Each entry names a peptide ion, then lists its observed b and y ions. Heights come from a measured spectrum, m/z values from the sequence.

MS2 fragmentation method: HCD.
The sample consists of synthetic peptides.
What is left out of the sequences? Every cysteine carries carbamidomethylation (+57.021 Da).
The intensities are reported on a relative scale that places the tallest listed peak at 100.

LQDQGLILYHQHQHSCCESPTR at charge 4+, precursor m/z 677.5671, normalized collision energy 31
175.119	22	y1
242.150	64	b2
357.177	15	b3
373.219	15	y3
460.251	23	y4
567.227	22	y9^2+
609.586	16	y14^3+
647.281	37	y15^3+
655.341	17	b6
684.976	46	y16^3+
699.786	34	y11^2+
741.678	44	y18^3+
749.325	13	y6
763.815	13	y12^2+
779.016	42	b19^3+
784.364	14	y19^3+
822.706	44	y20^3+
832.344	79	y13^2+
865.392	9	y21^3+
909.355	16	y7
913.876	70	y14^2+
970.418	100	y15^2+
996.387	33	y8
1026.960	74	y16^2+
1083.502	11	y17^2+
1112.013	59	y18^2+
1133.446	16	y9
1261.505	14	y10
1398.564	14	y11

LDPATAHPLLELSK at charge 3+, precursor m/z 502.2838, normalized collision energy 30
147.113	21	y1
229.118	37	b2
234.145	16	y2
347.229	10	y3
400.250	44	y7^2+
468.779	11	y8^2+
476.271	7	y4
554.822	27	y10^2+
589.356	17	y5
590.340	47	y11^2+
638.867	100	y12^2+
696.380	12	y13^2+
702.440	7	y6
799.492	56	y7
936.551	12	y8
1007.588	3	y9
1108.636	6	y10

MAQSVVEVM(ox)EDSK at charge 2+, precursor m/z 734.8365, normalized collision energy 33
147.113	8	y1
203.085	36	b2
234.145	32	y2
331.143	47	b3
349.172	18	y3
418.175	20	b4
427.184	4	y7^2+
476.718	2	y8^2+
478.214	24	y4
517.244	6	b5
526.252	5	y9^2+
625.250	40	y5
724.318	40	y6
745.355	1	b7
853.361	55	y7
952.429	100	y8
1051.498	25	y9
1120.501	4	b10
1138.530	43	y10
1266.588	4	y11
1337.625	3	y12

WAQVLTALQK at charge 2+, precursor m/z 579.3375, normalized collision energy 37
147.113	42	y1
258.124	73	b2
275.171	81	y2
386.182	73	b3
388.255	85	y3
459.293	85	y4
485.251	8	b4
560.340	100	y5
673.424	92	y6
772.493	50	y7
900.551	23	y8
971.588	31	y9

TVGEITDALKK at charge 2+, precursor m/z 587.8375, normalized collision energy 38
147.113	17	y1
201.123	61	b2
258.145	22	b3
275.208	43	y2
387.187	9	b4
388.292	22	y3
459.329	35	y4
574.356	17	y5
675.404	43	y6
788.488	30	y7
917.530	9	y8
974.552	100	y9

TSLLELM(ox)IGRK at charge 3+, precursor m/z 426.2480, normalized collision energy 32
147.113	8	y1
189.087	64	b2
237.163	4	y4^2+
302.171	8	b3
303.214	4	y2
310.681	15	y5^2+
360.235	66	y3
367.223	53	y6^2+
415.255	4	b4
431.744	43	y7^2+
473.319	84	y4
488.286	100	y8^2+
544.298	4	b5
544.828	34	y9^2+
588.344	19	y10^2+
620.355	66	y5
657.382	1	b6
733.439	76	y6
862.482	78	y7
975.566	25	y8

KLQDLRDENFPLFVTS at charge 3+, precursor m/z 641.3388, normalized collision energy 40
106.050	18	y1
207.098	83	y2
242.186	6	b2
306.166	1	y3
370.245	4	b3
485.272	7	b4
499.767	4	b8^2+
556.788	57	b9^2+
630.323	100	b10^2+
678.849	65	b11^2+
735.391	43	b12^2+
754.457	4	b6
808.925	4	b13^2+
869.484	6	b7
998.527	3	b8
1112.569	15	b9
1259.638	24	b10
1469.775	3	b12

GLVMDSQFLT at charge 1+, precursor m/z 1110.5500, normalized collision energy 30
171.113	20	b2
270.181	100	b3
401.222	22	b4
516.249	27	b5
603.281	20	b6
731.339	14	b7
878.408	32	b8

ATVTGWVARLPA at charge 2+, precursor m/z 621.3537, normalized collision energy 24
173.092	10	b2
187.108	100	y2
272.160	5	b3
300.192	19	y3
373.208	20	b4
406.742	1	y7^2+
430.230	6	b5
456.293	19	y4
471.761	28	b9^2+
485.777	9	y9^2+
527.330	43	y5
535.311	13	y10^2+
576.830	6	b11^2+
585.835	2	y11^2+
616.309	10	b6
626.398	46	y6
715.377	6	b7
786.414	2	b8
812.478	28	y7
869.499	47	y8
942.516	19	b9
970.547	41	y9
1055.600	73	b10
1069.615	7	y10

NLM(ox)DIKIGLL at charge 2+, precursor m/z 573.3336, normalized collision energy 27
132.102	22	y1
228.134	46	b2
245.186	9	y2
302.207	5	y3
375.170	21	b3
415.292	9	y4
451.244	7	b8^2+
459.770	25	y8^2+
490.197	17	b4
507.786	6	b9^2+
516.312	39	y9^2+
543.386	37	y5
603.281	23	b5
656.471	20	y6
731.376	2	b6
771.497	59	y7
844.460	10	b7
901.481	16	b8
918.533	100	y8
1014.565	12	b9

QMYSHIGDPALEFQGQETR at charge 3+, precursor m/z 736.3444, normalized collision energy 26
175.119	7	y1
260.106	9	b2
276.167	12	y2
359.678	5	y6^2+
405.209	9	y3
433.212	28	y7^2+
466.700	2	b8^2+
497.733	3	y8^2+
515.227	2	b9^2+
533.268	9	y4
550.745	29	b10^2+
554.275	10	y9^2+
590.289	100	y5
607.287	17	b11^2+
638.320	21	y11^2+
671.808	31	b12^2+
718.348	60	y6
724.344	5	y13^2+
745.343	10	b13^2+
760.345	3	b6
809.372	5	b14^2+
865.416	74	y7
932.393	16	b8
974.463	12	y17^2+
994.459	59	y8
1100.483	28	b10
1107.543	16	y9
1213.567	12	b11
1275.633	9	y11
1342.610	12	b12

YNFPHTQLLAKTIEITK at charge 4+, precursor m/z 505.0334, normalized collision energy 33
147.113	59	y1
248.160	76	y2
278.114	55	b2
361.245	31	y3
416.761	17	y7^2+
452.279	20	y8^2+
490.287	43	y4
499.300	55	y13^3+
508.821	11	y9^2+
531.651	73	y14^3+
565.363	6	y10^2+
580.673	5	y15^3+
603.371	43	y5
618.688	6	y16^3+
679.916	45	y12^2+
704.419	100	y6
748.446	57	y13^2+
796.972	51	y14^2+
832.514	44	y7
903.551	53	y8
1016.635	16	y9
1129.719	5	y10
1358.825	5	y12

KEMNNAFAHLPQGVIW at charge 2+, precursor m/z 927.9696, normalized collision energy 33
205.097	53	y1
258.145	11	b2
318.181	49	y2
389.185	13	b3
503.228	5	b4
522.240	54	b9^2+
578.782	38	b10^2+
602.330	3	y5
617.271	6	b5
627.308	10	b11^2+
688.308	9	b6
691.338	22	b12^2+
699.382	63	y6
719.848	65	b13^2+
769.383	81	b14^2+
812.466	16	y7
825.925	20	b15^2+
835.377	13	b7
906.414	24	b8
949.525	7	y8
1020.562	3	y9
1043.473	43	b9
1156.557	100	b10
1167.631	4	y10

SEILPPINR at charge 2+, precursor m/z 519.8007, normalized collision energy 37
175.119	6	y1
217.082	69	b2
250.153	5	y4^2+
289.162	2	y2
298.679	19	y5^2+
330.166	21	b3
402.246	1	y3
499.299	20	y4
596.352	100	y5
709.436	20	y6
822.520	11	y7